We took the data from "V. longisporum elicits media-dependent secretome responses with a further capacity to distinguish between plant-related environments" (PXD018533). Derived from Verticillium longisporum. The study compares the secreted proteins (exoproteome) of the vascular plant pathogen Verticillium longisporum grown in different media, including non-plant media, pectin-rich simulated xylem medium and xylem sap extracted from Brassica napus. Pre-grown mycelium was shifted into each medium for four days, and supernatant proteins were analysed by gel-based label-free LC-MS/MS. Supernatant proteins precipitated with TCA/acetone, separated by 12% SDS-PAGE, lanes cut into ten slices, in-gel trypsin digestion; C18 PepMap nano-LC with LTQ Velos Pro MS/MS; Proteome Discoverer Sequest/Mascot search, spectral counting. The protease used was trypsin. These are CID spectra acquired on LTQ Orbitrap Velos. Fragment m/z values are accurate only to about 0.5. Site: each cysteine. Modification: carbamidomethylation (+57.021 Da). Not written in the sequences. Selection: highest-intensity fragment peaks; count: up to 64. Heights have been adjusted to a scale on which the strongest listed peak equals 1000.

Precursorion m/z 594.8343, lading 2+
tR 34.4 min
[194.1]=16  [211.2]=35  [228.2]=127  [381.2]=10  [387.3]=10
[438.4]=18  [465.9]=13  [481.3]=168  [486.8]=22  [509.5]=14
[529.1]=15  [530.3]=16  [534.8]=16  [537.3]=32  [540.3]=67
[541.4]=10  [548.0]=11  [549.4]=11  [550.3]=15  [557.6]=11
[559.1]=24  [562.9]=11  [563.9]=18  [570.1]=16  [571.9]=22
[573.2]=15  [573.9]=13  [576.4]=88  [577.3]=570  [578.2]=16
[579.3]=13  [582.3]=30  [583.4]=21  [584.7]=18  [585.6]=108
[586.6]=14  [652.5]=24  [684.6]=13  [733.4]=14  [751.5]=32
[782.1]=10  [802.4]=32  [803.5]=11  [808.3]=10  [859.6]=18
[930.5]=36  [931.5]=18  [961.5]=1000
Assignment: VQPLVDVGYAK
Conf.: 98%
Formula: C55H89N13O16
Calculated mass: 1187.6550 Da
Error: -0.8 ppm
Matched intensity: 50%
Backbone bonds with an ion: 1 of 10
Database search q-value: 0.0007
Observed mass: 1187.654 Da
Cleavage: one end was not made by the enzyme
Marked peaks:
[194.1]=16 [?]  [211.2]=35 [b2-NH3]  [228.2]=127 [b2]  [381.2]=10 [?]  [387.3]=10 [?]
[438.4]=18 [?]  [465.9]=13 [?]  [481.3]=168 [y9^2]  [486.8]=22 [?]  [509.5]=14 [?]
[529.1]=15 [?]  [530.3]=16 [?]  [534.8]=16 [?]  [537.3]=32 [?]  [540.3]=67 [?]
[541.4]=10 [?]  [548.0]=11 [?]  [549.4]=11 [?]  [550.3]=15 [?]  [557.6]=11 [?]
[559.1]=24 [?]  [562.9]=11 [?]  [563.9]=18 [?]  [570.1]=16 [?]  [571.9]=22 [?]
[573.2]=15 [?]  [573.9]=13 [?]  [576.4]=88 [?]  [577.3]=570 [?]  [578.2]=16 [?]
[579.3]=13 [?]  [582.3]=30 [?]  [583.4]=21 [?]  [584.7]=18 [?]  [585.6]=108 [precursor-H2O^2]
[586.6]=14 [?]  [652.5]=24 [?]  [684.6]=13 [?]  [733.4]=14 [?]  [751.5]=32 [?]
[782.1]=10 [?]  [802.4]=32 [?]  [803.5]=11 [?]  [808.3]=10 [?]  [859.6]=18 [?]
[930.5]=36 [?]  [931.5]=18 [?]  [961.5]=1000 [y9]